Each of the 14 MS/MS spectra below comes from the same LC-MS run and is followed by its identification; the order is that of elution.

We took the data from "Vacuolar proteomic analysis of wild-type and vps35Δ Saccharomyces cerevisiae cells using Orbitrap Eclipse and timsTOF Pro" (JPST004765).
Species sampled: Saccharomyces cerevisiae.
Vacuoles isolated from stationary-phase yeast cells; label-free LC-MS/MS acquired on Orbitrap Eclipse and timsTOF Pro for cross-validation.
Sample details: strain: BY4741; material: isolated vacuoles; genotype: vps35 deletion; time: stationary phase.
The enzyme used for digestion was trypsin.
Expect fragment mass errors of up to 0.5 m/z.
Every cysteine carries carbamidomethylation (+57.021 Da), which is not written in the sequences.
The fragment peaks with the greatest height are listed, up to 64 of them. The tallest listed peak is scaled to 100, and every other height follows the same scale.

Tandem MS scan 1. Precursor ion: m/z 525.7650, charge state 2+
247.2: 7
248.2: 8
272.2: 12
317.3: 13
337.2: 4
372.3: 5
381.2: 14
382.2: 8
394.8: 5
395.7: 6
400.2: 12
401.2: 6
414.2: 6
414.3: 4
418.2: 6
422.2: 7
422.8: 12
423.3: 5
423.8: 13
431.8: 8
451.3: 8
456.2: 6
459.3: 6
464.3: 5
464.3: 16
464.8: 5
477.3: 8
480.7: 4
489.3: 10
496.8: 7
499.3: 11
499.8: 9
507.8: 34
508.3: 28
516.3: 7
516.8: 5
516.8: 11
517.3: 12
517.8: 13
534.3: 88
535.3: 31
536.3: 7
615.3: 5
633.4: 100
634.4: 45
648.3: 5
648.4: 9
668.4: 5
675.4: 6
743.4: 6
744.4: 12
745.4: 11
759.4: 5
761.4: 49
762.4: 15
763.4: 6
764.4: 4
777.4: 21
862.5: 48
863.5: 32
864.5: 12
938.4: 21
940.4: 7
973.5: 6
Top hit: STTQVGCGIK
Certainty: secure, 99%
PTMs: only the fixed ones
Matched intensity: 61%
Backbone bonds with an ion: 6 of 9
Peak assignments: {"633.4": "y6", "534.3": "y5", "761.4": "y7", "862.5": "y8", "634.4": "y6 iso1", "863.5": "y8 iso1", "535.3": "y5 iso1", "762.4": "y7 iso1", "381.2": "y7²⁺", "317.3": "y3", "400.2": "b4-H2O", "422.8": "y8-H2O²⁺", "744.4": "y7-NH3", "272.2": "b3-H2O", "516.8": "precursor-H2O²⁺", "499.3": "b5-H2O", "489.3": "a5", "477.3": "y4", "431.8": "y8²⁺", "516.3": "y5-H2O", "418.2": "b4", "459.3": "y4-H2O", "743.4": "y7-H2O", "615.3": "y6-H2O"}

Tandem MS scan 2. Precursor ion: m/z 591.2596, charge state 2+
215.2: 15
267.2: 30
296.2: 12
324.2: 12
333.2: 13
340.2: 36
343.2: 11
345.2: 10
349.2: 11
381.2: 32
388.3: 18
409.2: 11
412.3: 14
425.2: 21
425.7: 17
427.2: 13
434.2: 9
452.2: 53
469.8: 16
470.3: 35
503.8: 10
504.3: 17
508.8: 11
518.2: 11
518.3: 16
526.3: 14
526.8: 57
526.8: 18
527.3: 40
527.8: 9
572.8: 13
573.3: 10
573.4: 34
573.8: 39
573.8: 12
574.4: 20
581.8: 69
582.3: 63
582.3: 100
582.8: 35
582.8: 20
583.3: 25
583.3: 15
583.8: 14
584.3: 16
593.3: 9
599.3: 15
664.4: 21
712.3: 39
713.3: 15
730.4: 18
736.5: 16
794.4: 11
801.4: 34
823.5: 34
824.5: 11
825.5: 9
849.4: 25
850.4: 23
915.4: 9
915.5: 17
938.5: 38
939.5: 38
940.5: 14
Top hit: (+42.01)-SHNAMEHWK
Certainty: secure, 99%
PTMs: acetylation on the N-terminus
Matched intensity: 32%
Backbone bonds with an ion: 7 of 8
Peak assignments: {"582.3": "precursor-H2O²⁺", "526.8": "y8²⁺", "452.2": "b4", "712.3": "b6", "470.3": "y3", "801.4": "y6", "381.2": "b3", "267.2": "b2", "849.4": "b7", "730.4": "y5", "915.5": "y7", "599.3": "y4", "333.2": "y2", "434.2": "b4-H2O"}

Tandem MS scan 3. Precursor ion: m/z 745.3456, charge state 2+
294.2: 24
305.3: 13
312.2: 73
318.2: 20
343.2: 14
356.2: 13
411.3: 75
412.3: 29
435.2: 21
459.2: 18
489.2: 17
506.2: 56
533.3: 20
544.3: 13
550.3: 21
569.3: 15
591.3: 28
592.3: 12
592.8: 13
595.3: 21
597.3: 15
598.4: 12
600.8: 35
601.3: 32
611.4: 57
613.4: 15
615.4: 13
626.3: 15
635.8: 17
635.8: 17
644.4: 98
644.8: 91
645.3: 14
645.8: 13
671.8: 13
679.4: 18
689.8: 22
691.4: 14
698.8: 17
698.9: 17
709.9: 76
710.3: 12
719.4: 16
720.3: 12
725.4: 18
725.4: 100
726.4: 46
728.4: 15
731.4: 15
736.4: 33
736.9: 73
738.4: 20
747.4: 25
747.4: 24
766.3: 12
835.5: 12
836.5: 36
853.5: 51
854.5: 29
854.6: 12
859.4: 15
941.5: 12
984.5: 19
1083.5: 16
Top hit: AMSTDMQNSIVHR
Certainty: secure, 99%
PTMs: none
Matched intensity: 49%
Backbone bonds with an ion: 10 of 12
Peak assignments: {"725.4": "y6", "644.4": "y11²⁺", "709.9": "y12²⁺", "411.3": "y3", "312.2": "y2", "611.4": "y5", "506.2": "b5", "853.5": "y7", "726.4": "y6 iso1", "600.8": "y10²⁺", "736.4": "precursor-H2O²⁺", "854.5": "y7 iso1", "412.3": "y3 iso1", "747.4": "b7-H2O", "294.2": "y2-H2O", "550.3": "y9²⁺", "984.5": "y8", "835.5": "y7-H2O"}

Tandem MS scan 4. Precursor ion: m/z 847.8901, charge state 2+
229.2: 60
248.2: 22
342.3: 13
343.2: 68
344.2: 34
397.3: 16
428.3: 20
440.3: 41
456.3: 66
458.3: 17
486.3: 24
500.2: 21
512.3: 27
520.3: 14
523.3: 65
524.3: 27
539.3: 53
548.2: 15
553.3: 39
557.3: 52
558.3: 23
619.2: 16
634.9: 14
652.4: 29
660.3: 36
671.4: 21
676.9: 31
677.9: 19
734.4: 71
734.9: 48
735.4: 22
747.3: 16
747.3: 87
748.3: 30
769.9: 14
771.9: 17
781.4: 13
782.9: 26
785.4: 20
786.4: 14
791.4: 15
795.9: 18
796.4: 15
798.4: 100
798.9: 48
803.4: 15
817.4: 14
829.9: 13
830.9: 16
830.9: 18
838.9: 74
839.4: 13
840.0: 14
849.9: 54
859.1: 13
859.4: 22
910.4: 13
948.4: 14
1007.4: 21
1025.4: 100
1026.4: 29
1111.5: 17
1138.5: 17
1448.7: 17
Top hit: VQDLTIDYSHCDTK
Certainty: secure, 99%
PTMs: only the fixed ones
Matched intensity: 55%
Backbone bonds with an ion: 11 of 13
Peak assignments: {"1025.4": "y8", "798.4": "y13²⁺", "747.3": "y6", "838.9": "precursor-H2O²⁺", "734.4": "y12²⁺", "343.2": "b3", "456.3": "b4", "523.3": "y4", "539.3": "b5-H2O", "557.3": "b5", "660.3": "y5", "676.9": "y11²⁺", "748.3": "y6 iso1", "652.4": "b6-H2O", "1026.4": "y8 iso1", "524.3": "y4 iso1", "558.3": "b5 iso1", "248.2": "y2", "1007.4": "y8-H2O", "428.3": "a4", "785.4": "b7", "1138.5": "y9", "948.4": "b8", "910.4": "y7"}

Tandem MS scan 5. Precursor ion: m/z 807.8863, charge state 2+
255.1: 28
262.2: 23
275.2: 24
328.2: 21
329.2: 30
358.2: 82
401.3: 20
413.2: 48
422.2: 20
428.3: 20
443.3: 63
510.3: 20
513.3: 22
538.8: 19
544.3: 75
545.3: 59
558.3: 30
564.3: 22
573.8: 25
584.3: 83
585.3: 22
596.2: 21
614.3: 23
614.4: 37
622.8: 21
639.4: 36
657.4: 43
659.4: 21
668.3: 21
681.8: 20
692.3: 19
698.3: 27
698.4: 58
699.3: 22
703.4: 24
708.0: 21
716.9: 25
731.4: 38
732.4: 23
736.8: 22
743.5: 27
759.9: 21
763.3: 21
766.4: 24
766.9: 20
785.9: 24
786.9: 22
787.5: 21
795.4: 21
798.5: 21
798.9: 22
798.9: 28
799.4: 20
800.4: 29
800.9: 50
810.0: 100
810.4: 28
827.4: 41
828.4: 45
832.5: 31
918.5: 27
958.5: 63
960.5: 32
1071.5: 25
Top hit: IVDDTIMENPEPNK
Certainty: secure, 99%
PTMs: none
Matched intensity: 34%
Backbone bonds with an ion: 8 of 13
Peak assignments: {"584.3": "y5", "358.2": "y3", "544.3": "b5", "443.3": "b4", "958.5": "y8", "698.4": "y6", "657.4": "b6", "827.4": "y7", "639.4": "b6-H2O", "798.9": "precursor-H2O²⁺", "810.4": "y7-NH3", "1071.5": "y9", "699.3": "y6 iso1", "585.3": "y5 iso1", "328.2": "b3"}

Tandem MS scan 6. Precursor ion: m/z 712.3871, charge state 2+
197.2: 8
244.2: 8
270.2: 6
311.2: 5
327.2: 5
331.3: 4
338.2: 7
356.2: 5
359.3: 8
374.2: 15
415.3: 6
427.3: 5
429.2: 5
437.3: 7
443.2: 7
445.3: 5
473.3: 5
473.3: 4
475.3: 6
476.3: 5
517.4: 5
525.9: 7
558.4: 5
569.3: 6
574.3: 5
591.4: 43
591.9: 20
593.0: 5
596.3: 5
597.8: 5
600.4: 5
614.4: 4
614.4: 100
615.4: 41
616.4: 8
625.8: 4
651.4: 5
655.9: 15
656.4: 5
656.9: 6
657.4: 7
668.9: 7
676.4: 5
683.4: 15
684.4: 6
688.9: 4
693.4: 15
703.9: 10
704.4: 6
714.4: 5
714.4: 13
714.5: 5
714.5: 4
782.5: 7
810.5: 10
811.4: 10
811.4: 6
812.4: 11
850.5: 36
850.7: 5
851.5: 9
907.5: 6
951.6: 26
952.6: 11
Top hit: IEMVTHVPSALAR
Certainty: secure, 99%
PTMs: none
Matched intensity: 58%
Backbone bonds with an ion: 8 of 12
Peak assignments: {"614.4": "y6", "591.4": "y11²⁺", "615.4": "y6 iso1", "850.5": "y8", "951.6": "y9", "683.4": "a6", "693.4": "b6-H2O", "374.2": "b3", "655.9": "y12²⁺", "952.6": "y9 iso1", "810.5": "b7", "359.3": "y3", "525.9": "y10²⁺", "782.5": "a7", "907.5": "b8", "473.3": "b4", "574.3": "b5", "596.3": "y6-H2O", "517.4": "y5", "445.3": "a4", "356.2": "b3-H2O"}

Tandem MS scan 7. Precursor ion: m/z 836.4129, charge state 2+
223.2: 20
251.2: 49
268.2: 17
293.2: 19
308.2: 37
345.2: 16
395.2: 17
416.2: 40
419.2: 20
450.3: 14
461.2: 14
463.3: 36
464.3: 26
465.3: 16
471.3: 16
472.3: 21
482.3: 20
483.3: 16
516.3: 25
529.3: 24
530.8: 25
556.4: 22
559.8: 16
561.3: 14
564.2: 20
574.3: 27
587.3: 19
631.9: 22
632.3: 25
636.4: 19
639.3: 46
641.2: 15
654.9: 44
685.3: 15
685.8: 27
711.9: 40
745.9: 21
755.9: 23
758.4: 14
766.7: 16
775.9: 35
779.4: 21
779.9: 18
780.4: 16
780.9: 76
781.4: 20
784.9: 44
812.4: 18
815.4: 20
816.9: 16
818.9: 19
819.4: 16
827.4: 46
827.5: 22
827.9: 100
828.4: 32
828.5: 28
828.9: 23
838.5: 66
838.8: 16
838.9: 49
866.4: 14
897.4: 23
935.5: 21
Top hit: LHGSSPNLEWTTAMK
Certainty: secure, 98%
PTMs: none
Matched intensity: 19%
Backbone bonds with an ion: 8 of 14
Peak assignments: {"251.2": "b2", "639.3": "y11²⁺", "827.4": "precursor-H2O²⁺", "308.2": "b3", "935.5": "b9", "482.3": "b5", "223.2": "a2", "779.9": "y14²⁺", "395.2": "b4", "450.3": "y4", "866.4": "y7", "561.3": "b6-H2O"}

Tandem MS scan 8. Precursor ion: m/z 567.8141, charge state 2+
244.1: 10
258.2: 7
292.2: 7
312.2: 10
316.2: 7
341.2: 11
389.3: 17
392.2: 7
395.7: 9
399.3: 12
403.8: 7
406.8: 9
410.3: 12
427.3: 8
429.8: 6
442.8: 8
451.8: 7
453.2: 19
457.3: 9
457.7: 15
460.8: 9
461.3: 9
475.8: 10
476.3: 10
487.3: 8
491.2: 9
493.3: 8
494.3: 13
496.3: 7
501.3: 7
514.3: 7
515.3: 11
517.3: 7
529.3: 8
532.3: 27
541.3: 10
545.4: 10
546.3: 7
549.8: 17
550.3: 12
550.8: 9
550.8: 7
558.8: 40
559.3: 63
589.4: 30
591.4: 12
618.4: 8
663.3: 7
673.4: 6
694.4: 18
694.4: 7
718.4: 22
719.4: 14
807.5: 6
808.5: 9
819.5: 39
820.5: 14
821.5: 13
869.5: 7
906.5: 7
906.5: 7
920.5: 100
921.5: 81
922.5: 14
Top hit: TLTTELSLEK
Certainty: secure, 99%
PTMs: none
Matched intensity: 37%
Backbone bonds with an ion: 7 of 9
Peak assignments: {"920.5": "y8", "558.8": "precursor-H2O²⁺", "819.5": "y7", "589.4": "y5", "718.4": "y6", "389.3": "y3", "820.5": "y7 iso1", "719.4": "y6 iso1", "399.3": "b4-H2O", "410.3": "y7²⁺", "476.3": "y4", "460.8": "y8²⁺", "517.3": "y9²⁺", "316.2": "b3", "546.3": "b5", "258.2": "y2-H2O"}

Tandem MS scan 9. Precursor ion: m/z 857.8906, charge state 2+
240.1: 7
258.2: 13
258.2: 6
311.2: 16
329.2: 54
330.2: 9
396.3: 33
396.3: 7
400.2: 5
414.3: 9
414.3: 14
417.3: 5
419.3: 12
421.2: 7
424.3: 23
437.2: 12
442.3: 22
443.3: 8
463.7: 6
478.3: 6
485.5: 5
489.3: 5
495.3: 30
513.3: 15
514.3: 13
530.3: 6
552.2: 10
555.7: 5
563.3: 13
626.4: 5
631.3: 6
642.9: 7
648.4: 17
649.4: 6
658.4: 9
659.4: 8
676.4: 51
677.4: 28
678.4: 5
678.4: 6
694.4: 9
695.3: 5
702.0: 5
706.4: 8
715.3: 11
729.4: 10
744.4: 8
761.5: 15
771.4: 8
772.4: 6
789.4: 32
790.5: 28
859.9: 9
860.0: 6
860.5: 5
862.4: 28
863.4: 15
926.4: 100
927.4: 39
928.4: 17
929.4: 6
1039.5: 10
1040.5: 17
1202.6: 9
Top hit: (-17.03)-QIGCYALDSKEYER
Certainty: probable, 90%
PTMs: cyclisation to pyroglutamate on the N-terminus
Matched intensity: 42%
Backbone bonds with an ion: 3 of 13
Peak assignments: {"926.4": "y7", "676.4": "b6", "927.4": "y7 iso1", "789.4": "b7", "677.4": "b6 iso1", "424.3": "b4-H2O", "442.3": "b4", "648.4": "a6", "761.5": "a7", "414.3": "a4", "1039.5": "y8", "658.4": "b6-H2O", "706.4": "y5-H2O or b12²⁺", "771.4": "b7-H2O", "443.3": "b4 iso1", "463.7": "y7²⁺"}

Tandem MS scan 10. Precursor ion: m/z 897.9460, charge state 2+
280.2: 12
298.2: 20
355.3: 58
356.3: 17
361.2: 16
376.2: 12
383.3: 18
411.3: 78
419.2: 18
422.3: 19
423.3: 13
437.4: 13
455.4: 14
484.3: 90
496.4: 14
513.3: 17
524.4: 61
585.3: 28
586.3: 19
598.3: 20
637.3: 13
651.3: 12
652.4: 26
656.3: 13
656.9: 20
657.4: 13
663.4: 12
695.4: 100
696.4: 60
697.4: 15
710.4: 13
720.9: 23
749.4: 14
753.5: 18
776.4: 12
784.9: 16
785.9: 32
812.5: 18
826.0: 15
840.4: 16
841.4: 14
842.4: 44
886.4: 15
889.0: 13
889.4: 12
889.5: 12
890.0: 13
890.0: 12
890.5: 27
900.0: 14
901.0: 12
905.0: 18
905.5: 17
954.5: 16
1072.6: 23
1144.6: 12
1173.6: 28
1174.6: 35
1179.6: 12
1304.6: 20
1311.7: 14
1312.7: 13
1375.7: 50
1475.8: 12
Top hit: LLQEPDSGIFPCQYK
Certainty: probable, 90%
PTMs: only the fixed ones
Matched intensity: 33%
Backbone bonds with an ion: 7 of 14
Peak assignments: {"695.4": "y5", "484.3": "b4", "355.3": "b3", "842.4": "y6", "720.9": "y12²⁺", "1072.6": "a10", "598.3": "y4", "812.5": "a8", "356.3": "b3 iso1", "784.9": "y13²⁺", "840.4": "b8", "1311.7": "y11", "656.3": "y11²⁺", "889.0": "precursor-H2O²⁺", "1312.7": "y11 iso1", "1179.6": "b11-H2O"}

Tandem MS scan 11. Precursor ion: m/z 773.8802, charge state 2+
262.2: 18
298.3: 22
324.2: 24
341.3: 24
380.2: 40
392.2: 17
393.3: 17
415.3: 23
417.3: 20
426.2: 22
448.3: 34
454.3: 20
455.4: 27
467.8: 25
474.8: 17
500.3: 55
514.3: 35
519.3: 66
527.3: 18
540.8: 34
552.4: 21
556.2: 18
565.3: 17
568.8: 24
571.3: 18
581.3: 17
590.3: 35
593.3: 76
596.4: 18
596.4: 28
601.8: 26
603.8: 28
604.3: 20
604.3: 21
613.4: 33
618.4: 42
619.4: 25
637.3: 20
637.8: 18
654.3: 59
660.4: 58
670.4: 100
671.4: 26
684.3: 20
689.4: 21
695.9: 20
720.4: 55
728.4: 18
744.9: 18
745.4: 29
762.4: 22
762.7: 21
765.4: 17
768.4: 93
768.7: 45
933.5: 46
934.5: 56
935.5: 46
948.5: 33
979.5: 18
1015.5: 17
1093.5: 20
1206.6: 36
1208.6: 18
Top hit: NLILDCEAVAWDK
Certainty: secure, 99%
PTMs: only the fixed ones
Matched intensity: 22%
Backbone bonds with an ion: 8 of 12
Peak assignments: {"519.3": "y4", "660.4": "y11²⁺", "618.4": "y5", "1206.6": "y10", "448.3": "y3", "603.8": "y10²⁺", "324.2": "b3-NH3", "341.3": "b3", "426.2": "a4", "552.4": "b5-NH3", "689.4": "y6", "454.3": "b4", "1093.5": "y9", "262.2": "y2"}

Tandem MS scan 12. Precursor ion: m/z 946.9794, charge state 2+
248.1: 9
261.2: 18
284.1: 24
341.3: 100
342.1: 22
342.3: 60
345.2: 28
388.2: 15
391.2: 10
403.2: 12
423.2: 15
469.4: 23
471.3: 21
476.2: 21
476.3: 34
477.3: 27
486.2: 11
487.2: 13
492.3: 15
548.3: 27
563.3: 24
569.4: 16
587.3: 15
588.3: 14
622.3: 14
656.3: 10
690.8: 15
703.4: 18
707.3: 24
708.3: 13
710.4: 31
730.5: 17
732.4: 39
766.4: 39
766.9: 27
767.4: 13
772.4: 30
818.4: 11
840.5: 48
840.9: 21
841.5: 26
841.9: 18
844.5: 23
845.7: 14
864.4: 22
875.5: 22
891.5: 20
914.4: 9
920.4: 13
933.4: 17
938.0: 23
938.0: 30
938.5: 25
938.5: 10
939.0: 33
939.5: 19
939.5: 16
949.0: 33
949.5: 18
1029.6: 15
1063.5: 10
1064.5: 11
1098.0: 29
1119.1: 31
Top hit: ITFNEGSDWNFLKPPK
Certainty: probable, 90%
PTMs: none
Matched intensity: 22%
Backbone bonds with an ion: 5 of 15
Peak assignments: {"341.3": "y3", "766.4": "y13²⁺", "732.4": "b7-NH3", "476.3": "b4", "938.0": "precursor-H2O²⁺", "469.4": "y4", "864.4": "b8", "587.3": "b5-H2O", "1029.6": "y8"}

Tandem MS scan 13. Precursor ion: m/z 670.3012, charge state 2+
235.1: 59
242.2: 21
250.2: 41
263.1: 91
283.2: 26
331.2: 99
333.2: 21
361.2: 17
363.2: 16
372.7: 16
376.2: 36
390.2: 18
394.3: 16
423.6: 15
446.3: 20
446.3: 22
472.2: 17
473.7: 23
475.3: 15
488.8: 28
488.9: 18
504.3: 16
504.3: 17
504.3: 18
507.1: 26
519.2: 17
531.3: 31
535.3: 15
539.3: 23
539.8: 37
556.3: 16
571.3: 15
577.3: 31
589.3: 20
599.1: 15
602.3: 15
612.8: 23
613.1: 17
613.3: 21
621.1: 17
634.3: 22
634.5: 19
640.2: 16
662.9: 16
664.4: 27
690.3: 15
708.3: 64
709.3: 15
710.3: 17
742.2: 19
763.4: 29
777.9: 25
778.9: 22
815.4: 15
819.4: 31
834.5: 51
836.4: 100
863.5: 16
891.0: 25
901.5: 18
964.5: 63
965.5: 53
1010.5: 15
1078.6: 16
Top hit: DFIQQMMDPSK
Certainty: secure, 99%
PTMs: none
Matched intensity: 42%
Backbone bonds with an ion: 8 of 10
Peak assignments: {"836.4": "y7", "331.2": "y3", "263.1": "b2", "708.3": "y6", "964.5": "y8", "235.1": "a2", "376.2": "b3", "819.4": "y7-NH3", "577.3": "y5", "763.4": "b6", "539.3": "y9²⁺", "612.8": "y10²⁺", "446.3": "y4", "504.3": "b4", "1078.6": "a9", "690.3": "y6-H2O", "709.3": "y6 iso1"}

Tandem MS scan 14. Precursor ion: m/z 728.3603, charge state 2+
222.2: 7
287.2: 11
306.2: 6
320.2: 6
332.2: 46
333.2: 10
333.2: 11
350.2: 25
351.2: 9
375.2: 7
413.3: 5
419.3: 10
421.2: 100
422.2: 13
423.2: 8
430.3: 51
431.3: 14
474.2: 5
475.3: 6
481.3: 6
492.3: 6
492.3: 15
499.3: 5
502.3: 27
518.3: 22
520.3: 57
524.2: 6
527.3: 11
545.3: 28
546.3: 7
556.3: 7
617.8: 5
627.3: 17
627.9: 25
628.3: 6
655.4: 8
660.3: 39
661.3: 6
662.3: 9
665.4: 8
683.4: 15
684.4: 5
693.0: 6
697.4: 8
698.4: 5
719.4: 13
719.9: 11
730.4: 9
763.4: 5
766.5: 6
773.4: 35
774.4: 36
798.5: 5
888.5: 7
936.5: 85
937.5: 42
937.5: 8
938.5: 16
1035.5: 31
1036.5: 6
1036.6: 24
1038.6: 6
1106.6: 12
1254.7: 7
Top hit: TTFAVYIDDPWK
Certainty: secure, 99%
PTMs: none
Matched intensity: 70%
Backbone bonds with an ion: 9 of 11
Peak assignments: {"421.2": "b4", "936.5": "y7", "520.3": "b5", "430.3": "y3", "332.2": "b3-H2O", "937.5": "y7 iso1", "660.3": "y5", "773.4": "y6", "1035.5": "y8", "545.3": "y4", "502.3": "b5-H2O", "350.2": "b3", "518.3": "y8²⁺", "627.3": "y10²⁺", "683.4": "b6", "492.3": "a5", "431.3": "y3 iso1", "719.4": "precursor-H2O²⁺", "422.2": "b4 iso1", "1106.6": "y9", "333.2": "y2", "527.3": "y4-H2O", "665.4": "b6-H2O", "655.4": "a6", "546.3": "y4 iso1", "661.3": "y5 iso1", "1036.5": "y8 iso1", "413.3": "y3-NH3", "684.4": "b6 iso1"}